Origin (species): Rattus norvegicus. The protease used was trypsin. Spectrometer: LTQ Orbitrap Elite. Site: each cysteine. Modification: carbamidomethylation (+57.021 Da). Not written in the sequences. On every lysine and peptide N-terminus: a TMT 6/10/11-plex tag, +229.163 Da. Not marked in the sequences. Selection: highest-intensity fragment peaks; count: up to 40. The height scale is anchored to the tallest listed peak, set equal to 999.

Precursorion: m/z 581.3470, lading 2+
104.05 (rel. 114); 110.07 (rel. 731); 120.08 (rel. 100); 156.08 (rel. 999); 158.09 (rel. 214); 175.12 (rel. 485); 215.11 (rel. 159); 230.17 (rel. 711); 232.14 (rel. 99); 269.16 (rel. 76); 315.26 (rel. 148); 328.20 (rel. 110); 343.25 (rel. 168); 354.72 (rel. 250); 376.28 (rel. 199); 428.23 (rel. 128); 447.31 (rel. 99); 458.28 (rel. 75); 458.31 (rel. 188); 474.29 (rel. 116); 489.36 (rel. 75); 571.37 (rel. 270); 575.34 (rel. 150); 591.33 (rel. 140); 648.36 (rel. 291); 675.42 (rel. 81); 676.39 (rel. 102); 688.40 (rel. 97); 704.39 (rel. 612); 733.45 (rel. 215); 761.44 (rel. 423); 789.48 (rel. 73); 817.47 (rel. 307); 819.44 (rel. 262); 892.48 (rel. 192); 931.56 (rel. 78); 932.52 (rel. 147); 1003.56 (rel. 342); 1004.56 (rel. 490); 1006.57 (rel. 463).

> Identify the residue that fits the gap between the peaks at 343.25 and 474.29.
The spacing of 131.04 matches methionine (M), whose residue mass is 131.04.

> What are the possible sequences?
LMTEILGR, probability 0.99

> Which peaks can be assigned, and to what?
immonium M 104.05 | y1-NH3 158.09 | y1 175.12 | y2-NH3 215.11 | tag ion 230.17 | y2 232.14 | a1 315.26 | y3-NH3 328.20 | b1 343.25 | y4 458.31 | b2 474.29 | b3 575.34 | a4 676.39 | y6 688.40 | b4 704.39 | a5 789.48 | b5 817.47 | y7 819.44

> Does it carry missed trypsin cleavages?
There are none.

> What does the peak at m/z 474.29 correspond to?
The peak at m/z 474.29 is assigned to b2, which represents the first 2 residues (LM), charge 1+.

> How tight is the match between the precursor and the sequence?
Calculated m/z: 581.3468; error: +0.4 ppm.

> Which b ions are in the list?
b1, b2, b3, b4 and b5.